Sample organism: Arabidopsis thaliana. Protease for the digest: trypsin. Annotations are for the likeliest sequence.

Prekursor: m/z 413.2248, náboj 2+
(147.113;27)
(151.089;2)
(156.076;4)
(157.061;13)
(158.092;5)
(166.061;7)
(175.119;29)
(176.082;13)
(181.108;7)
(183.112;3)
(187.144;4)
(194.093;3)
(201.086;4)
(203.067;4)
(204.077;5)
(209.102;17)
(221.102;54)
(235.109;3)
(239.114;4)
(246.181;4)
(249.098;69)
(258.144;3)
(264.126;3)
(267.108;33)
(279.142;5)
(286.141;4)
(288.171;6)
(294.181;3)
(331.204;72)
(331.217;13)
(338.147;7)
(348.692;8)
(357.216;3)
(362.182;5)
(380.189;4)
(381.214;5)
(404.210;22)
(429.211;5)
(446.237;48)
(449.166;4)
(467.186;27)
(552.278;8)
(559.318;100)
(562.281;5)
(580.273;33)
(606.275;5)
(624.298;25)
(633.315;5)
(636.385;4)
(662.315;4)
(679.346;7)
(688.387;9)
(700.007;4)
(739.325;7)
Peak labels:
| m/z | ion |
|---|---|
| 147.113 | y1 |
| 246.181 | y2 |
| 688.387 | y6 |
| 209.102 | b2 |
| 338.147 | b3 |
| 467.186 | b4 |
| 580.273 | b5 |
| 679.346 | b6 |
| 181.108 | a2 |
| 552.278 | a5 |
Match: HAEELVK, 98%
Elemental formula: C36H60N10O12; Precursor error: -5.0 ppm; Order taken from the database: none